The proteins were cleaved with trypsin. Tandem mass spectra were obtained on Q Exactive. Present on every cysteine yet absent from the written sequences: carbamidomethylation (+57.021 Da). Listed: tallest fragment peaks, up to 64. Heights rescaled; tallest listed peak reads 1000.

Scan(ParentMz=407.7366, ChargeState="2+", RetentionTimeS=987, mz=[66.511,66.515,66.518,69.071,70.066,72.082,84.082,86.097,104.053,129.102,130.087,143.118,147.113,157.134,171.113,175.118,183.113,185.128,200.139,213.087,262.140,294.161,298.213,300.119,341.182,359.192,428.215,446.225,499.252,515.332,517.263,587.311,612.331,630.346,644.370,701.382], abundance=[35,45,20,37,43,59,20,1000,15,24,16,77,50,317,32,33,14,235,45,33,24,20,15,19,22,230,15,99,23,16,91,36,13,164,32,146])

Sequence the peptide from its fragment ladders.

Converting the precursor at m/z 407.7366 (2+) to neutral mass gives 813.459 Da.

From a start of water plus a proton (19.018), the y ions read from the C-terminal end:
y1 147.113: +128.095 = K
y2 262.140: +115.027 = D
y3 359.192: +97.052 = P
y4 446.225: +87.033 = S
y5 517.263: +71.038 = A
y6 630.346: +113.083 = L/I
y7 701.382: +71.036 = A
Last y ion to MH+: 113.08 = L/I

b ions, from the N-terminus, starting at a proton (1.007):
b2 185.128: +184.121 = a gap that may be A + L/I (this step gives no order)
b3 298.213: +113.085 = L/I

IALASPDK, calculated mass 813.460 Da, is the peptide that was matched. Telling L from I takes more than these masses.

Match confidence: confident
Fragment annotation:
147.113  y1
262.140  y2
359.192  y3
446.225  y4
517.263  y5
630.346  y6
701.382  y7
185.128  b2
298.213  b3
129.102  y1-H2O
130.087  y1-NH3
341.182  y3-H2O
428.215  y4-H2O
499.252  y5-H2O
612.331  y6-H2O
157.134  a2
213.087  PD internal
300.119  SPD internal
70.066  imm P
84.082  imm K-NH3
86.097  imm L/I